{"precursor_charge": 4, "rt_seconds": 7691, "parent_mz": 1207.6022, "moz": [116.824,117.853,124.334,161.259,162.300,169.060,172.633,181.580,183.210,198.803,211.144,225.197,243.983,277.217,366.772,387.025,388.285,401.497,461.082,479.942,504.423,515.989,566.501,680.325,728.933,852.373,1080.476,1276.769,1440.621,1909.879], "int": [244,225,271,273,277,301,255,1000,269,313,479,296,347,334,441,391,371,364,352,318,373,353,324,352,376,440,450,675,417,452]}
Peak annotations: b3 (680.33) | b5 (852.37) | b7 (1080.48) | y8 (1276.77) | b10 (1440.62)
Candidate: [TMTpro]-EMDGDVETMQQTIEDLEVASDPLYLPDPDPTK[TMTpro]FPINR (about even)

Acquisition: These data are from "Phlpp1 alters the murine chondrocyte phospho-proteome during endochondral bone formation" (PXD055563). Origin (species): Mus musculus. The sample: material: chondrocytes; extract: total protein (unenriched); fraction: 05. Enzyme: trypsin. Recorded on Orbitrap Fusion Lumos.